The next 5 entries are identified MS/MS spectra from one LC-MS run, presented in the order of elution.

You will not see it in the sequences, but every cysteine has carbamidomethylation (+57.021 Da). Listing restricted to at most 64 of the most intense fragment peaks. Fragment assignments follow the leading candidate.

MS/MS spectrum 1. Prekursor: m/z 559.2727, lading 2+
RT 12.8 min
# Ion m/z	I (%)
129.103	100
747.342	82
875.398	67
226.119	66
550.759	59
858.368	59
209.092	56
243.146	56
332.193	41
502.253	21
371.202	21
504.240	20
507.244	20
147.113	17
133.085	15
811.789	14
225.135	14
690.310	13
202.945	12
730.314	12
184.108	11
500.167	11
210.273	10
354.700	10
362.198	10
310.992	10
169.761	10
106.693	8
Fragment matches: {"y1 +K": 147.113, "y3 +GQ": 332.193, "y5 +GD": 504.240, "y6 +W": 690.310, "y7 +G": 747.342, "y8 +Q": 875.398, "y9++ +K": 502.253, "b2 +NK": 243.146, "b3 +Q": 371.202, "y1-H2O": 129.103, "y7-NH3": 730.314, "y8-NH3": 858.368, "b2-H2O": 225.135, "b2-NH3": 226.119, "precursor-NH3++": 550.759}
Peptide call: NKQGWGDGQK
Confidence in the match: secure, 99%
Not ruled out: none found
Theoretical neutral mass: 1116.5312 Da
Backbone bonds with an ion: 7 of 9
Protein's organism: Homo sapiens

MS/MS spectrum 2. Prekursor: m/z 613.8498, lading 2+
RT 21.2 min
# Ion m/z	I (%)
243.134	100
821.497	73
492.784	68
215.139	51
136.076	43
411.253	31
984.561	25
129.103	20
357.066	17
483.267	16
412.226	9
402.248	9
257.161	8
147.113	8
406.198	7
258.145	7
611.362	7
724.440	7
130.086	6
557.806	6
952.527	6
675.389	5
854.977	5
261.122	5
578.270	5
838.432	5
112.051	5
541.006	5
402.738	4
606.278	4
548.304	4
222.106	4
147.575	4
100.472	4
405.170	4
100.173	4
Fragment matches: {"y1 +K": 147.113, "y3 +HQ": 412.226, "y4 +A": 483.267, "y5 +K": 611.362, "y6 +L": 724.440, "y7 +P": 821.497, "y7++": 411.253, "y8 +Y": 984.561, "y8++": 492.784, "b2 +IE": 243.134, "b3 +Y": 406.198, "b8": 952.527, "y1-H2O": 129.103, "y1-NH3": 130.086, "y2-H2O": 257.161, "y2-NH3": 258.145, "y7-NH3++": 402.738, "y9-H2O++": 548.304, "a2": 215.139, "int(YP)": 261.122, "int(PLKAHQ)": 675.389, "Imm-Y": 136.076}
Peptide call: IEYPLKAHQK
Confidence in the match: secure, 99%
Not ruled out: none found
Theoretical neutral mass: 1225.6819 Da
Backbone bonds with an ion: 8 of 9
Protein's organism: Homo sapiens

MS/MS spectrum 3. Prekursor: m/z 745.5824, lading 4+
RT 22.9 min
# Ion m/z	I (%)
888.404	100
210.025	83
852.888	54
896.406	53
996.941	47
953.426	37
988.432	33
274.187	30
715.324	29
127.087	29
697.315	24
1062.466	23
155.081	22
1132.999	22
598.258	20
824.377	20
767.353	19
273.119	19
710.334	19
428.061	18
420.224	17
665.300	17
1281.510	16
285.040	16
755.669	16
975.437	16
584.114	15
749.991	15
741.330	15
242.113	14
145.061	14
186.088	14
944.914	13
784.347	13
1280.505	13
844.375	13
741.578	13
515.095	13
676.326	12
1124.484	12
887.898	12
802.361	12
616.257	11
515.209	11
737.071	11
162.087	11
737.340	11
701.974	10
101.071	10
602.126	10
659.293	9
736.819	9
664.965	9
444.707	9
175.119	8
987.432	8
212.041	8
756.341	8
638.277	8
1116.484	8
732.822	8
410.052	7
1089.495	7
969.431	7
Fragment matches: {"y3 +SWK": 420.224, "y12++": 710.334, "y13++ +N": 767.353, "y14++ +N": 824.377, "y15++ +G": 852.888, "y16++ +S": 896.406, "y17++ +N": 953.426, "y18++ +S": 996.941, "y18+++": 664.965, "y21++ +SGQ": 1132.999, "y21+++": 755.669, "b2 +GP": 155.081, "b3 +S": 242.113, "b6 +GTD": 515.209, "b7 +T": 616.257, "b8 +V": 715.324, "b9 +S": 802.361, "b11 +GQ": 987.432, "y15-NH3++": 844.375, "y16-NH3++": 887.898, "y17-NH3++": 944.914, "y18-NH3++": 988.432, "y21-NH3++": 1124.484, "b8-H2O": 697.315, "b9-H2O": 784.347, "b11-H2O": 969.431, "a2": 127.087, "precursor-NH3++++": 741.330, "int(SG)": 145.061, "int(GQ)": 186.088, "int(SGQ)": 273.119, "Imm-Q": 101.071, "y18+++ isotope": 665.300, "precursor-NH3++++ isotope": 741.578}
Peptide call: GPSGTDTVSGQSNSGNNGNNGKEREDSWK
Confidence in the match: secure, 98%
Not ruled out: none found
Theoretical neutral mass: 2978.2987 Da
Backbone bonds with an ion: 14 of 28
Protein's organism: Homo sapiens

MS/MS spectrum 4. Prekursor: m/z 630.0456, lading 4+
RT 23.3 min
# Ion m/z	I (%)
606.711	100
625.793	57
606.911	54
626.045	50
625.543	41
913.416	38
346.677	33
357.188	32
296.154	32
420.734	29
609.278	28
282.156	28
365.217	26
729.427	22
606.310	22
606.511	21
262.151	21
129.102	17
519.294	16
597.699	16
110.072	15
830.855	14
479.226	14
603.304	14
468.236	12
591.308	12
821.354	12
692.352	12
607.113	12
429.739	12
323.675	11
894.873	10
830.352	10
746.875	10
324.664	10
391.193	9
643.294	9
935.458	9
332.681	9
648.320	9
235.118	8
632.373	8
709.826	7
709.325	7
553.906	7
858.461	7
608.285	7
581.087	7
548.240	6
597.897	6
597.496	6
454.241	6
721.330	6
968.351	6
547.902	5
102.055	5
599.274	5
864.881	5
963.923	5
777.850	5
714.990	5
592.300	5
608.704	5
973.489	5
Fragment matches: {"y2 +SR": 262.151, "y3 +E": 391.193, "y4 +K": 519.294, "y5 +L": 632.373, "y6 +P": 729.427, "y6++": 365.217, "y7 +E": 858.461, "y7++": 429.739, "y8 +D": 973.489, "y12++": 709.325, "y13++ +H": 777.850, "y15++ +SS": 864.881, "y16++ +P": 913.416, "y16+++": 609.278, "b3 +RAE": 357.188, "b4 +P": 454.241, "b5 +H": 591.308, "b5++": 296.154, "b6 +T": 692.352, "b6++": 346.677, "b11++": 608.285, "b15++": 830.352, "b15+++": 553.906, "b16++ +E": 894.873, "y7-H2O++": 420.734, "y11-NH3++": 643.294, "b11-H2O++": 599.274, "b15-H2O++": 821.354, "precursor-H2O++++": 625.543, "precursor-NH3++++": 625.793, "int(PH)": 235.118, "Imm-E": 102.055, "Imm-H": 110.072, "precursor-NH3++++ isotope": 626.045, "y12++ isotope": 709.826, "b15++ isotope": 830.855}
Peptide call: RAEPHTPSSHDAEEDEPLKESR
Confidence in the match: secure, 99%
Not ruled out: none found
Theoretical neutral mass: 2516.1528 Da
Backbone bonds with an ion: 15 of 21
Protein's organism: Homo sapiens

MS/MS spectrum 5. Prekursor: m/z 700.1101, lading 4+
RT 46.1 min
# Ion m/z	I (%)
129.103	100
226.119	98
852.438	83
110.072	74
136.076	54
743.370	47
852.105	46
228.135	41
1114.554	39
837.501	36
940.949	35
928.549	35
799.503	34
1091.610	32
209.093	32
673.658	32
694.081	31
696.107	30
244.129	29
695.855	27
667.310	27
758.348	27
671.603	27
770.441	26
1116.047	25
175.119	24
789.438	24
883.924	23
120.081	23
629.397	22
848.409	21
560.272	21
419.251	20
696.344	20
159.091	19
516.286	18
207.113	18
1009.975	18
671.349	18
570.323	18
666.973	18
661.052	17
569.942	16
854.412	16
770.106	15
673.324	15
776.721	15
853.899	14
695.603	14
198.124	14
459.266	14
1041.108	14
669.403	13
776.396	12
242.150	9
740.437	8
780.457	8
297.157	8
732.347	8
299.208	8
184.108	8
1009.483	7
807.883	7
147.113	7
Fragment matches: {"y1 +R": 175.119, "y5": 629.397, "y7 +VA": 799.503, "y8 +E": 928.549, "y9 +Y": 1091.610, "y14++": 848.409, "y15++ +A": 883.924, "y16++ +N": 940.949, "y17++ +H": 1009.483, "y17+++": 673.324, "y19++ +PL": 1114.554, "y19+++": 743.370, "y20+++ +V": 776.396, "y23+++ +GGL": 852.105, "y24++++ +K": 671.349, "b2 +DK": 244.129, "b6": 570.323, "b8 +PL": 780.457, "b9++ +H": 459.266, "b10++ +N": 516.286, "b16++": 853.899, "b18+++ +YE": 666.973, "b2-H2O": 226.119, "precursor-H2O++++": 695.603, "precursor-NH3++++": 695.855, "int(GGL)": 228.135, "Imm-H": 110.072, "Imm-Y": 136.076, "b18+++ isotope": 667.310, "y24++++ isotope": 671.603, "y17+++ isotope": 673.658, "precursor-NH3++++ isotope": 696.107, "y23+++ isotope": 852.438}
Peptide call: DKGGLVPLHNACSYGHYEVAELLVR
Confidence in the match: secure, 99%
Not ruled out: none found
Theoretical neutral mass: 2796.4017 Da
Backbone bonds with an ion: 13 of 24
Protein's organism: Homo sapiens

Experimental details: The analysed material came from Homo sapiens. Sample details: strain: HEK293T; medium: DMEM with 10% fetal calf serum and 2 mM glutamine; method: Q Exactive, HCD, label-free. Digestion protease: trypsin. Fragmented by HCD.